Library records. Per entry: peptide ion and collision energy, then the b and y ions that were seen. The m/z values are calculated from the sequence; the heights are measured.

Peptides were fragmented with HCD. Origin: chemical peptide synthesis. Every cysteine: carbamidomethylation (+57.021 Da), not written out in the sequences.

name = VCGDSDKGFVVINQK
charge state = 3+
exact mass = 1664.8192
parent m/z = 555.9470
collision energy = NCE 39
147.113[42] [y1]
195.111[3] [y3++]
260.106[22] [b2]
275.171[36] [y2]
389.214[100] [y3]
483.703[7] [b9++]
502.298[64] [y4]
516.814[4] [y9++]
601.367[52] [y5]
700.435[25] [y6]
703.867[8] [y13++]
783.883[8] [y14++]
819.330[4] [b8]
847.504[11] [y7]
904.525[33] [y8]
966.399[38] [b9]
1032.620[4] [y9]
1065.467[24] [b10]
//

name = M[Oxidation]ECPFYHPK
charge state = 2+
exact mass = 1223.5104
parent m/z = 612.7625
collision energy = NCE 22
147.113[2] [y1]
244.166[48] [y2]
277.085[41] [b2]
381.224[18] [y3]
394.708[2] [y6++]
437.116[60] [b3]
474.723[24] [y7++]
681.237[5] [b5]
691.356[5] [y5]
788.409[100] [y6]
844.300[11] [b6]
948.440[48] [y7]
981.359[35] [b7]
1077.482[4] [y8]
//

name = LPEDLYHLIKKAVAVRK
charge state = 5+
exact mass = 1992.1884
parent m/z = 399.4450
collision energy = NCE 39
147.113[10] [y1]
211.144[4] [b2]
237.163[5] [y4++]
286.698[4] [y5++]
303.214[9] [y2]
322.216[3] [y6++]
386.264[11] [y7++]
402.282[22] [y3]
421.619[3] [y11+++]
434.714[2] [b7++]
450.311[9] [y8++]
455.214[26] [b4]
473.319[100] [y4]
475.973[2] [y12+++]
506.853[4] [y9++]
563.395[5] [y10++]
572.388[47] [y5]
631.925[4] [y11++]
643.425[80] [y6]
713.456[2] [y12++]
771.520[31] [y7]
868.420[3] [b7]
899.615[12] [y8]
1012.699[8] [y9]
1125.783[5] [y10]
//

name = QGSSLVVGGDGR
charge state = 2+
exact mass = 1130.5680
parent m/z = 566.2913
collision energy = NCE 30
175.119[2] [y1]
186.087[8] [b2]
232.140[34] [y2]
273.119[6] [b3]
347.167[1] [y3]
360.151[2] [b4]
404.189[7] [y4]
461.210[65] [y5]
473.235[2] [b5]
560.279[100] [y6]
572.304[4] [b6]
659.347[66] [y7]
772.431[14] [y8]
859.463[16] [y9]
946.495[17] [y10]
1003.517[11] [y11]
//

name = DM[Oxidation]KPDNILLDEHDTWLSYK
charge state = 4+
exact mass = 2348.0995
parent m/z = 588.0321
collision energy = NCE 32
147.113[24] [y1]
263.070[13] [b2]
310.176[24] [y2]
359.147[3] [b6++]
391.165[4] [b3]
397.208[33] [y3]
415.689[7] [b7++]
510.292[15] [y4]
525.256[34] [y8++]
589.777[20] [y9++]
603.244[10] [b5]
647.291[43] [y10++]
653.655[2] [y16+++]
696.372[14] [y5]
703.833[100] [y11++]
717.287[51] [b6]
760.375[74] [y12++]
797.419[20] [y6]
816.917[7] [y13++]
830.371[25] [b7]
912.446[31] [y7]
943.455[5] [b8]
1049.505[14] [y8]
1178.548[6] [y9]
1293.575[11] [y10]
//

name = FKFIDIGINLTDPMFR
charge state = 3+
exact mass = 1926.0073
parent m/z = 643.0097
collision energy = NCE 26
175.119[3] [y1]
275.644[18] [y4++]
276.171[12] [b2]
322.187[3] [y2]
333.157[4] [y5++]
383.681[2] [y6++]
411.231[2] [b7++]
423.239[4] [b3]
440.223[2] [y7++]
453.228[3] [y3]
467.773[3] [b8++]
497.245[3] [y8++]
524.795[10] [b9++]
536.323[8] [b4]
550.281[100] [y4]
581.337[7] [b10++]
631.861[4] [b11++]
651.350[10] [b5]
665.308[45] [y5]
689.374[2] [b12++]
764.434[13] [b6]
766.355[79] [y6]
821.456[30] [b7]
826.429[2] [y14++]
879.439[18] [y7]
934.540[18] [b8]
993.482[24] [y8]
1048.583[27] [b9]
1161.667[4] [b10]
1377.741[2] [b12]
//